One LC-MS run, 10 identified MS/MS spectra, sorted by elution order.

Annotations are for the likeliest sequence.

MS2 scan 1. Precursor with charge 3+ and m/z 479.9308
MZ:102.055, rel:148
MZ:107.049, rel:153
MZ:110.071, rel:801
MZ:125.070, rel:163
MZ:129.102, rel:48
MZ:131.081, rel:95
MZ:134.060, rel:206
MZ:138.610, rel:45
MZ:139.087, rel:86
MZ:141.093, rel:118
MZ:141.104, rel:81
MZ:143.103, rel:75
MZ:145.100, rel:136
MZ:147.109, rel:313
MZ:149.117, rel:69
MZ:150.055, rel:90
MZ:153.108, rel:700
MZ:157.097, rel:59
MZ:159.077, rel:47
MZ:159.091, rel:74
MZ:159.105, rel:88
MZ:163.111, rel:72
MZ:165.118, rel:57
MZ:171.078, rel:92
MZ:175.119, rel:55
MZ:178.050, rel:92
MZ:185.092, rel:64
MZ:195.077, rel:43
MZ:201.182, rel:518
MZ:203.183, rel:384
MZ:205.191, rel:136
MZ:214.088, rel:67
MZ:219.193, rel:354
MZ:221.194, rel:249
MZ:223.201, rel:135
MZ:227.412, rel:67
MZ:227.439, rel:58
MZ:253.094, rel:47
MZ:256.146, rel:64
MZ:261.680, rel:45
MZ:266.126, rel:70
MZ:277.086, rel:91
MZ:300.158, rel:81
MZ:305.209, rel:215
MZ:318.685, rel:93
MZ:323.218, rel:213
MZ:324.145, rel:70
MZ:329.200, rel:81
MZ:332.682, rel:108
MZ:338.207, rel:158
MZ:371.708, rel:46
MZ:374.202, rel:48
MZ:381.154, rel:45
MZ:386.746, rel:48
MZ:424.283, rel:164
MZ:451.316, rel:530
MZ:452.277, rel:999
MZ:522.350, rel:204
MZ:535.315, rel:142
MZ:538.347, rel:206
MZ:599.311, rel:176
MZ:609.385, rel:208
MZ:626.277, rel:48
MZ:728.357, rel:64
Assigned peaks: 102.055 (imm. E); 261.680 (y2 2+); 305.209 (tag ion); 424.283 (a1); 451.316 (y1); 452.277 (b1); 522.350 (y2); 535.315 (b2-CH4SO); 599.311 (b2); 609.385 (y3); 728.357 (b3)
Match: (+304.21)-FM(+15.99)ETSAK(+304.21), very strong, 98%
Neutral mass: 1436.771 Da; Order not shown by the fragments: none

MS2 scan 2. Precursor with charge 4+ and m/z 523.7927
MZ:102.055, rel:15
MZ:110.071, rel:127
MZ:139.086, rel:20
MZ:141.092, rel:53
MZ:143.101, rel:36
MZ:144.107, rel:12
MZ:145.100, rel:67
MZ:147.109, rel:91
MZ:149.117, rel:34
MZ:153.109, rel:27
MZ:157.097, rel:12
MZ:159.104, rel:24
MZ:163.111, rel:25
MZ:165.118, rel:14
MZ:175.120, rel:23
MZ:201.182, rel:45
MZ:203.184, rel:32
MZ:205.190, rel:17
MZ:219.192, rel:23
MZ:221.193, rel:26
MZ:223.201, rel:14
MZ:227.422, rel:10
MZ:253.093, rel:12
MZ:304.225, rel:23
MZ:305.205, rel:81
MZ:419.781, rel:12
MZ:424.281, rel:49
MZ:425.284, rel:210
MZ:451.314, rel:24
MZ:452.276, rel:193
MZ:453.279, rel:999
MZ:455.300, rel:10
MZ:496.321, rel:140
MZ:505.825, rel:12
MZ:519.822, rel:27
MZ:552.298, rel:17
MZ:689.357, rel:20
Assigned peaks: 102.055 (imm. E); 110.071 (imm. H); 175.120 (y1); 419.781 (b2 2+); 455.300 (b3 2+); 519.822 (b4 2+); 552.298 (y4); 689.357 (y5)
Match: (+304.21)-TK(+304.21)AEHLDHVMFR, strong, 90%
Neutral mass: 2091.142 Da; Order not shown by the fragments: T1-K2, H5-D7, V9-F11

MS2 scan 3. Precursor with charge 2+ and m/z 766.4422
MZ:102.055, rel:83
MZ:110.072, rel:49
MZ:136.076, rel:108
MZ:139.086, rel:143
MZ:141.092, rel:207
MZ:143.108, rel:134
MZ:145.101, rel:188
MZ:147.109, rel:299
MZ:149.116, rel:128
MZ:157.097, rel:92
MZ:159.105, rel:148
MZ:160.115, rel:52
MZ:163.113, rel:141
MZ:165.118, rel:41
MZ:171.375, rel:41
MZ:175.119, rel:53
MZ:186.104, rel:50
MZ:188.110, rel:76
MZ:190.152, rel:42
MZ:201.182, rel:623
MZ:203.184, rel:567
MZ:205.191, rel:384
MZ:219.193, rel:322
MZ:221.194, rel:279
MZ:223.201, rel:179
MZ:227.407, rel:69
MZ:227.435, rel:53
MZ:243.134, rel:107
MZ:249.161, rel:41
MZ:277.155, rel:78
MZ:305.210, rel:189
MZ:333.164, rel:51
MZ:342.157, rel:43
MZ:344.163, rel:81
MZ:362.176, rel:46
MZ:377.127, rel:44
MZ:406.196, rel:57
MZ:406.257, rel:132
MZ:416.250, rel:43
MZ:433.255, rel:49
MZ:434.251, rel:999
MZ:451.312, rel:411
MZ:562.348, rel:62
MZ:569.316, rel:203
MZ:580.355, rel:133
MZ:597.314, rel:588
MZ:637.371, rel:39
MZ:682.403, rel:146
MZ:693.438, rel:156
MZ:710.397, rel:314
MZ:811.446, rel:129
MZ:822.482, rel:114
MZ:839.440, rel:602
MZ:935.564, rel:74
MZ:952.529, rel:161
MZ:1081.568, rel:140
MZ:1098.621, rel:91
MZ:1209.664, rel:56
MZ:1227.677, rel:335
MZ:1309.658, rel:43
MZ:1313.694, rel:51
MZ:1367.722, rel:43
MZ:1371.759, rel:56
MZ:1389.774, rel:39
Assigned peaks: 102.055 (imm. E); 136.076 (imm. Y); 243.134 (int. LE); 305.210 (tag ion); 406.196 (int. YLE); 406.257 (a1); 434.251 (b1); 451.312 (y1); 562.348 (y2-H2O); 569.316 (a2); 580.355 (y2); 597.314 (b2); 682.403 (a3); 693.438 (y3); 710.397 (b3); 811.446 (a4); 822.482 (y4); 839.440 (b4); 935.564 (y5); 952.529 (b5); 1081.568 (b6); 1098.621 (y6)
Match: (+304.21)-EYLELEK(+304.21), very strong, 99%
Protein match: HEXIM P-TEFb complex subunit 1 (HEXIM1, A0A452DPS3); Residues: 251-257; Neutral mass: 1530.870 Da; Order not shown by the fragments: none

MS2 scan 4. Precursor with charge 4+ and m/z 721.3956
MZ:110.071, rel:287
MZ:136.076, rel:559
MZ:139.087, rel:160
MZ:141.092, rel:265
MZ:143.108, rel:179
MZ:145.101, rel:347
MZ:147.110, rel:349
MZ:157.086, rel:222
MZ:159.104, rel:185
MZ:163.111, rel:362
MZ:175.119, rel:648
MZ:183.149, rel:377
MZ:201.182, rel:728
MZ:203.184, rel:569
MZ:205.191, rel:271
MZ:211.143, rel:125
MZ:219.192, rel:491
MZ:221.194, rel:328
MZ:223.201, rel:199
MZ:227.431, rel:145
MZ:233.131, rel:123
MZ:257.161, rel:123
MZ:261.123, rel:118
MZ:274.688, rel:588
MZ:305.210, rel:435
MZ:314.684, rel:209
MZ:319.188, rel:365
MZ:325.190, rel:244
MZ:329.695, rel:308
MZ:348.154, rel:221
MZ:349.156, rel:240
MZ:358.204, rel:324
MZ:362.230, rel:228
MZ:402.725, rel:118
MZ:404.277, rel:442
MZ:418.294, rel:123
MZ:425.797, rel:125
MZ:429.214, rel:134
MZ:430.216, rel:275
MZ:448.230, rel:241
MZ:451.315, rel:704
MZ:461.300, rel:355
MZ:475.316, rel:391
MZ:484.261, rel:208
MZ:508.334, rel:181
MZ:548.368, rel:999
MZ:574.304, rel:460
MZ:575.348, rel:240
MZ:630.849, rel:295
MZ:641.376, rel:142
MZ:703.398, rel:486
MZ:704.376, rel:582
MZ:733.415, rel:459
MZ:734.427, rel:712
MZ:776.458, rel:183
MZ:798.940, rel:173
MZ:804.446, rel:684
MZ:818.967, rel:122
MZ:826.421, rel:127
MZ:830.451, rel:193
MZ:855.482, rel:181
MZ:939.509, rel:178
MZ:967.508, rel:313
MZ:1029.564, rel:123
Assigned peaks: 136.076 (imm. Y); 305.210 (tag ion); 319.188 (y3 2+); 362.230 (b1); 451.315 (y1); 461.300 (b2); 508.334 (y2); 575.348 (b3); 641.376 (y6 2+); 733.415 (b5); 734.427 (y4); 804.446 (b6); 826.421 (int. YDK(+304.21)D); 1029.564 (b9-H2O)
Match: (+304.21)-GVNTGAVGSYIYDK(+304.21)DPEGK(+304.21), very strong, 99%
Neutral mass: 2881.553 Da; Order not shown by the fragments: T4-G5, V7-D13, K14-D15

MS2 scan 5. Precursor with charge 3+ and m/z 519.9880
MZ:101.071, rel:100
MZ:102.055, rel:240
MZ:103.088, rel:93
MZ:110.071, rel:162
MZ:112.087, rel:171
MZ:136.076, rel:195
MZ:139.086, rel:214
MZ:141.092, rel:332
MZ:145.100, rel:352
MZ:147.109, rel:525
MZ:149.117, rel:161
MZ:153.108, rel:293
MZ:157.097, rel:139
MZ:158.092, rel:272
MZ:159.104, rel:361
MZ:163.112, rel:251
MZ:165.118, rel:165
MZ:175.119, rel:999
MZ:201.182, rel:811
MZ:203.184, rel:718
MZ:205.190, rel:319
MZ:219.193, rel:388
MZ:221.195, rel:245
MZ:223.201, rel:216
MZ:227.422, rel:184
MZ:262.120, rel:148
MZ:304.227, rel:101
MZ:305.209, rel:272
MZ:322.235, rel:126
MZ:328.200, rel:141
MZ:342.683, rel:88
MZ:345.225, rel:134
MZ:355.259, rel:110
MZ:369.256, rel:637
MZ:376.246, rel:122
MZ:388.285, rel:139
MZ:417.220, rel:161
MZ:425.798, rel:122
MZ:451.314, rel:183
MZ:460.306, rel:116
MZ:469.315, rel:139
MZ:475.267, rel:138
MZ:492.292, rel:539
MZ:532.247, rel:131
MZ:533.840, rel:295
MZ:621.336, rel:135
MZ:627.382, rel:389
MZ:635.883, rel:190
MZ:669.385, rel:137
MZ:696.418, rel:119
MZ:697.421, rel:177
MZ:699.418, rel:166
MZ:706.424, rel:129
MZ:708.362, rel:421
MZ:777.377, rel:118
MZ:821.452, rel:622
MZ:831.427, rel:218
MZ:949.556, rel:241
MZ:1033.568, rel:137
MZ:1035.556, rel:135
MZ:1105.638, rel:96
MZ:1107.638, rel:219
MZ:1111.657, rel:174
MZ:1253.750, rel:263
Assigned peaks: 102.055 (imm. E); 112.087 (imm. R-NH3); 158.092 (y1-NH3); 175.119 (y1); 305.209 (tag ion); 328.200 (y3-NH3); 345.225 (y3); 369.256 (b1 2+); 425.798 (b2 2+); 460.306 (b3-H2O 2+); 469.315 (b3 2+); 475.267 (y4-NH3); 492.292 (y4); 533.840 (b4 2+); 621.336 (y5); 635.883 (b6 2+); 708.362 (y6); 821.452 (y7); 1253.750 (b6-NH3)
Match: (+304.21)-K(+304.21)LSEFGIR, very strong, 99%
Neutral mass: 1556.942 Da; Order not shown by the fragments: none

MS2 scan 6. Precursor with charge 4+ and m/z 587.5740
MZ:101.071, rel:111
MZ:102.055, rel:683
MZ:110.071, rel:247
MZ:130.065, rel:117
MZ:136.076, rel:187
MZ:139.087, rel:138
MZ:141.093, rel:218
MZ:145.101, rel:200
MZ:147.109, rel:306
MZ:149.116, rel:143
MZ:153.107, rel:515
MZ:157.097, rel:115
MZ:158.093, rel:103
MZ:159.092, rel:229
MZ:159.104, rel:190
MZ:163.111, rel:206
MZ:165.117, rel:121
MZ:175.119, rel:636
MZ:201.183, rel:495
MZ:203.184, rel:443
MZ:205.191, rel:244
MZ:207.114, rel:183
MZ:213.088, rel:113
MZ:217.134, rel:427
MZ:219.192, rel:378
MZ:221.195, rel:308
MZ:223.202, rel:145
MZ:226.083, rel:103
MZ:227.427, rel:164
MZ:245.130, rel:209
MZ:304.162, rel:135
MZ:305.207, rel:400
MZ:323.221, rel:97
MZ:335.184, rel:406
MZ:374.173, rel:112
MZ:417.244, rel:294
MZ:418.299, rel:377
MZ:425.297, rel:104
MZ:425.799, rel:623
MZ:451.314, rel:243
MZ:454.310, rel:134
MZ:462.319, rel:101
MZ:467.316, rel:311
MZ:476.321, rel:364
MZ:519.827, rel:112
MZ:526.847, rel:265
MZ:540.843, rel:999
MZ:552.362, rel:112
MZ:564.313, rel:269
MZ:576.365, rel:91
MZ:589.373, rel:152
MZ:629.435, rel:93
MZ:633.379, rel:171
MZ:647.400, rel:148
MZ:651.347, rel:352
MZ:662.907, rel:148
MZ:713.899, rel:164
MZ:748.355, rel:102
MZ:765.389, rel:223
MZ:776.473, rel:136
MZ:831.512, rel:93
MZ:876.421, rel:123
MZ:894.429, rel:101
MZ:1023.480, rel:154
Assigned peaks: 102.055 (imm. E); 158.093 (y1-NH3); 175.119 (y1); 304.162 (y2); 374.173 (int. EPF); 417.244 (y3); 418.299 (b1); 425.799 (b2 2+); 467.316 (b3-H2O 2+); 476.321 (b3 2+); 540.843 (b4 2+); 564.313 (y4); 589.373 (b5 2+); 651.347 (y5); 662.907 (b6 2+); 748.355 (y6-NH3); 765.389 (y6); 876.421 (y7-H2O); 894.429 (y7); 1023.480 (y8)
Match: (+304.21)-LK(+304.21)TEPFEENSFLER, very strong, 99%
Protein match: Non-homologous end-joining factor 1 (NHEJ1, A0A452ENS2); Residues: 179-192; Neutral mass: 2346.267 Da; Order not shown by the fragments: none

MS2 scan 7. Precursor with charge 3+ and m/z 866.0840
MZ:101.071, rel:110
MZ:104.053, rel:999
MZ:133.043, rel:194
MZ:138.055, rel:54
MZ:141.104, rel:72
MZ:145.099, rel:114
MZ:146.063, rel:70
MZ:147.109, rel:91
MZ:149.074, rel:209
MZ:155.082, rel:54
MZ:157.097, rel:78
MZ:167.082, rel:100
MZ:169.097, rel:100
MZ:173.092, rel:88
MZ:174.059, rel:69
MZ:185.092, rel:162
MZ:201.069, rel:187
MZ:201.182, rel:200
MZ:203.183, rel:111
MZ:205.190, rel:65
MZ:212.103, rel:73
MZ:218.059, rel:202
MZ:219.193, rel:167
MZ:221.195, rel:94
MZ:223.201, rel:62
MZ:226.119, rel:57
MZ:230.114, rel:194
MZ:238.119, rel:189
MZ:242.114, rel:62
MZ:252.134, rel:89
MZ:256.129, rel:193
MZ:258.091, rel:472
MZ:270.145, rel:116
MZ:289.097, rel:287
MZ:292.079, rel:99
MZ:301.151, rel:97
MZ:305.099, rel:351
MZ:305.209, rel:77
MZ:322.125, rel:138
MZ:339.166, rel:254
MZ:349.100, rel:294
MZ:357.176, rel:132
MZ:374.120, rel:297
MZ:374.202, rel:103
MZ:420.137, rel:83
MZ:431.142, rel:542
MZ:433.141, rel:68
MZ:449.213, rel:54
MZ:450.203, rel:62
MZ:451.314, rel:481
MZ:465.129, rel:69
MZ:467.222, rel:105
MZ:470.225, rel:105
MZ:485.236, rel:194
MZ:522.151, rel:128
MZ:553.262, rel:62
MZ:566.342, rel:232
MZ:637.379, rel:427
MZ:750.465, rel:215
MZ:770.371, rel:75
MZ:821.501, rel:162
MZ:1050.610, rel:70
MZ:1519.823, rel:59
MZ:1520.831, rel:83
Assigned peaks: 101.071 (imm. Q); 104.053 (imm. M); 133.043 (imm. C(cam)); 146.063 (a1); 174.059 (b1); 226.119 (int. GAP); 238.119 (int. APS-H2O); 252.134 (int. PAT-H2O); 256.129 (int. APS); 270.145 (int. PAT); 289.097 (int. C(+57.02)GA); 301.151 (int. ATQ); 305.099 (b2); 349.100 (int. MC(+57.02)G); 357.176 (int. PSAT); 420.137 (int. MC(+57.02)GA); 451.314 (y1); 465.129 (b3); 470.225 (int. PATAE); 485.236 (int. PSATQ); 522.151 (b4); 566.342 (y2); 637.379 (y3); 750.465 (y4); 821.501 (y5); 1050.610 (y7); 1519.823 (y12); 1520.831 (y12 13C)
Match: (+42.01)-MMC(+57.02)GAPSATQPATAETQAIADK(+304.21), very strong, 99%
Neutral mass: 2595.230 Da; Order not shown by the fragments: A5-Q10, P11-E15, T16-Q17

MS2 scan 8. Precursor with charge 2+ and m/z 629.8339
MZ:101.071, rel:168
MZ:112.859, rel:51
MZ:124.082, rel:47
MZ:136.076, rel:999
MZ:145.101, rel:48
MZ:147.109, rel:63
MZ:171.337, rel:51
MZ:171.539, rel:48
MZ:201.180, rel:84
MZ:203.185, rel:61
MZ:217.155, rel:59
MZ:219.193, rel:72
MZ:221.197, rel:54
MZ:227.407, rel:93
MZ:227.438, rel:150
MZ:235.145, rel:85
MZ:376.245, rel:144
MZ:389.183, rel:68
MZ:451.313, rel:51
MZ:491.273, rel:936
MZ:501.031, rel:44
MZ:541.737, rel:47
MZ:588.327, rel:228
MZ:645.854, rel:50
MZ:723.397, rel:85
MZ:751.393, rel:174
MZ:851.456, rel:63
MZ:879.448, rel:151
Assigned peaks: 101.071 (imm. Q); 136.076 (imm. Y); 217.155 (y2); 376.245 (b1); 389.183 (int. PYQ); 491.273 (b2); 588.327 (b3); 723.397 (a4); 751.393 (b4); 851.456 (a5); 879.448 (b5)
Match: (+304.21)-ADPYQYVV, very strong, 99%
Protein match: Palmitoyltransferase (ZDHHC3, A0A452EZY6); Residues: 324-331; Neutral mass: 1257.653 Da; Order not shown by the fragments: none

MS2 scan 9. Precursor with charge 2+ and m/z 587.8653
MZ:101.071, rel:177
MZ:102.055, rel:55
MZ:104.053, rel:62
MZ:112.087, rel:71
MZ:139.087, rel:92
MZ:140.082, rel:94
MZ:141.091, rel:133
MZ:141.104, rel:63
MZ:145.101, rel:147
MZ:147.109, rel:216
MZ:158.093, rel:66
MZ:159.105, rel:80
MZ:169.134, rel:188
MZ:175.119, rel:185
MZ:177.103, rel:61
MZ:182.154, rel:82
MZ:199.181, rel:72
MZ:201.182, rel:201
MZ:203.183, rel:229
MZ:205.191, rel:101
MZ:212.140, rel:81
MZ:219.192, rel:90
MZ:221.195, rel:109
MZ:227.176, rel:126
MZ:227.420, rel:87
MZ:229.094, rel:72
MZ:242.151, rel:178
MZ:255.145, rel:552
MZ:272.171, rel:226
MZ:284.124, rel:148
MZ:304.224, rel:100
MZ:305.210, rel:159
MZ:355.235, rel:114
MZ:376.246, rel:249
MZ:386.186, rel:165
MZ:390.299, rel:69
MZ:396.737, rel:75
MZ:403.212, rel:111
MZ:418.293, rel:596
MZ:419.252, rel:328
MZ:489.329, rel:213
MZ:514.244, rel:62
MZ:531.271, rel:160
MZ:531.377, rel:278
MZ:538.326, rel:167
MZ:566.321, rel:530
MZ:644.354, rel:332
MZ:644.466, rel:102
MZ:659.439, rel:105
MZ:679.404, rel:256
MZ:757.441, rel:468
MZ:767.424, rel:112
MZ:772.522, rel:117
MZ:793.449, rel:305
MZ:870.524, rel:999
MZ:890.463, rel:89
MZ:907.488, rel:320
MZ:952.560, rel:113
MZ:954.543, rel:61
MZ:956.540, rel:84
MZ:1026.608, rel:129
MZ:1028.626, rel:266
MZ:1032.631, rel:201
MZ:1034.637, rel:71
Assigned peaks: 101.071 (imm. Q); 104.053 (imm. M); 112.087 (imm. R-NH3); 158.093 (y1-NH3); 175.119 (y1); 255.145 (y2-NH3); 272.171 (y2); 355.235 (int. ILQ); 386.186 (y3-NH3); 390.299 (a1); 403.212 (y3); 418.293 (b1); 514.244 (y4-NH3); 531.271 (y4); 531.377 (b2); 644.354 (y5); 644.466 (b3); 757.441 (y6); 772.522 (b4)
Match: (+304.21)-LILQMPR, strong, 90%; (+304.21)-LIIQMPR, very weak, 10%
Leucine and isoleucine cannot be told apart here.
Neutral mass: 1173.716 Da; Order not shown by the fragments: none

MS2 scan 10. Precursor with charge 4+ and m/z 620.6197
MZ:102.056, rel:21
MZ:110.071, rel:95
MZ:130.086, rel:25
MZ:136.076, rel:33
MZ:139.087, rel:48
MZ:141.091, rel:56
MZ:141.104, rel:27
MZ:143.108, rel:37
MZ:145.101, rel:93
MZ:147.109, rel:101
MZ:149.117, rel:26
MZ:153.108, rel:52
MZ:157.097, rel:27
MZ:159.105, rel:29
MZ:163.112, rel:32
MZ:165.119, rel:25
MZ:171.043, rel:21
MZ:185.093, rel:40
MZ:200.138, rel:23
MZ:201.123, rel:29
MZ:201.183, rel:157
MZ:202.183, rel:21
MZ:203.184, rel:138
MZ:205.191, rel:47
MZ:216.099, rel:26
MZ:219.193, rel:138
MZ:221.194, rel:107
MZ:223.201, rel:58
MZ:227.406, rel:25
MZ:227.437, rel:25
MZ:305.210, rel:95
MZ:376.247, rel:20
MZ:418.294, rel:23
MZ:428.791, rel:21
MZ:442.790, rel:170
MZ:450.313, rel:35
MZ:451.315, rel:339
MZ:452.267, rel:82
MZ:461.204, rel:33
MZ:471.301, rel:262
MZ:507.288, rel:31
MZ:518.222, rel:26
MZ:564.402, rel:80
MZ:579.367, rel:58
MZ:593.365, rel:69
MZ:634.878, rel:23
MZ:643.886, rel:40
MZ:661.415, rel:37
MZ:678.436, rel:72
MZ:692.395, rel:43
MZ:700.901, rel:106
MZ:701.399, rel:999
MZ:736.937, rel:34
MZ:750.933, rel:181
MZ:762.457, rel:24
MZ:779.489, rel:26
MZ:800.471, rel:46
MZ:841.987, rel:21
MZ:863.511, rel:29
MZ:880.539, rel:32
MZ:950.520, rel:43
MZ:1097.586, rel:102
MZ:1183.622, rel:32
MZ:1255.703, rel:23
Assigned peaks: 201.123 (int. VT); 305.210 (tag ion); 442.790 (b2 2+); 451.315 (y1); 471.301 (b3 2+); 564.402 (y2); 593.365 (b5 2+); 634.878 (b6-H2O 2+); 643.886 (b6 2+); 661.415 (y3-NH3); 678.436 (y3); 692.395 (b7-H2O 2+); 701.399 (b7 2+); 750.933 (b8 2+); 762.457 (y4-NH3); 779.489 (y4); 800.471 (b9 2+); 841.987 (b10-H2O 2+); 863.511 (y5-NH3); 880.539 (y5)
Match: (+304.21)-FK(+304.21)GPFTDVVTTNLK(+304.21), very strong, 99%
Protein match: Vesicle-associated membrane protein-associated protein A (VAPA, A0A452DKF1); Residues: 25-38; Neutral mass: 2478.450 Da; Order not shown by the fragments: F1-K2, P4-F5

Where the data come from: The sample under study is from Capra hircus. Conditions of this sample: strain: Anhui white goat; material: ovary; itraq mix: prepubertal and pubertal ovaries. Cleavage enzyme: trypsin. Analysis was carried out on Q Exactive HF.